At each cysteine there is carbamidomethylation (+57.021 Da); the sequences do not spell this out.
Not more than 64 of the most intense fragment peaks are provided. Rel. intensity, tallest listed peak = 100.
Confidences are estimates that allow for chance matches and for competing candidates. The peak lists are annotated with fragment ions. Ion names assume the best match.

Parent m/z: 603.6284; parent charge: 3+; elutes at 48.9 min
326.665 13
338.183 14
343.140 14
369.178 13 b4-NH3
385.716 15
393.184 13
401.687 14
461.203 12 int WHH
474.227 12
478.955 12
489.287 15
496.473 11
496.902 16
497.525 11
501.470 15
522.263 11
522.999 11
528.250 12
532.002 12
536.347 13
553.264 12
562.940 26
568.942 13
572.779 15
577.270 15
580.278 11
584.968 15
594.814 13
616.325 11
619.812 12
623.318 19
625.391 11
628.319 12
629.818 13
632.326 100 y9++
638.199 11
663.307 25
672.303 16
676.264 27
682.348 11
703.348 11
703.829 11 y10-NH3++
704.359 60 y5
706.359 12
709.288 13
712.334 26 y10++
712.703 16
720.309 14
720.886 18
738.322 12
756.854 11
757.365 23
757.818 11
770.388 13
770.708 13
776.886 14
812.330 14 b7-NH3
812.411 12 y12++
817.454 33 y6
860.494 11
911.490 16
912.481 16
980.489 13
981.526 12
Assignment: ANISCPWYLPWHHK
Confidence in the match: likely
Neutral mass: 1807.863 Da

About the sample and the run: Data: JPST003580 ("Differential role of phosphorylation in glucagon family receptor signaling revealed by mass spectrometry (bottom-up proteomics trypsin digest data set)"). The analysed material came from Homo sapiens. Sample conditions: strain: FreeStyle 293-F; material: cells; treatment: glucagon (1-29); dose: 1 µM; time: 10 min. The protease here was trypsin.